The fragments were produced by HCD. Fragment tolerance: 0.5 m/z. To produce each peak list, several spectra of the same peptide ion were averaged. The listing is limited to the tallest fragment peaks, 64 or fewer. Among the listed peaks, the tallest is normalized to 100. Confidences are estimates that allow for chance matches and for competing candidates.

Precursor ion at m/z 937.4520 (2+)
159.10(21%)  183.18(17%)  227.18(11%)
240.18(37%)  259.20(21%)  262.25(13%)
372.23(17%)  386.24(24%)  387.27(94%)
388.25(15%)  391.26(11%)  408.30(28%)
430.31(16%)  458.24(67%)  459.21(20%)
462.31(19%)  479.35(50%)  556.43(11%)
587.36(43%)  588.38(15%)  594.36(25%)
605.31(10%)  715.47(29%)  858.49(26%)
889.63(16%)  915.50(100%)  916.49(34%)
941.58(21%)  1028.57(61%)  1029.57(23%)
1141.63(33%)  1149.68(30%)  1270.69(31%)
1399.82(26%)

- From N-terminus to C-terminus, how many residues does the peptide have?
  It contains 16 residues.

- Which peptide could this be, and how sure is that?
  QQFAEELLGYTDAFNK [99%]

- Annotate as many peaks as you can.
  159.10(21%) [?]  183.18(17%) [?]  227.18(11%) [?]
240.18(37%) [b2-NH3]  259.20(21%) [?]  262.25(13%) [?]
372.23(17%) [?]  386.24(24%) [b3-H2O]  387.27(94%) [b3-NH3]
388.25(15%) [b3-NH3 13C]  391.26(11%) [y3-NH3]  408.30(28%) [y3]
430.31(16%) [?]  458.24(67%) [b4-NH3 or y8 2+]  459.21(20%) [?]
462.31(19%) [y4-NH3]  479.35(50%) [y4]  556.43(11%) [?]
587.36(43%) [b5-NH3]  588.38(15%) [b5-NH3 13C]  594.36(25%) [y5]
605.31(10%) [?]  715.47(29%) [b6-H2O]  858.49(26%) [y7]
889.63(16%) [?]  915.50(100%) [y8]  916.49(34%) [y8 13C]
941.58(21%) [b8-H2O]  1028.57(61%) [y9]  1029.57(23%) [y9 13C]
1141.63(33%) [y10]  1149.68(30%) [?]  1270.69(31%) [y11]
1399.82(26%) [y12]

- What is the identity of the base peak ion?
  That peak, m/z 915.50, is y8: the last 8 residues (GYTDAFNK), charge 1+.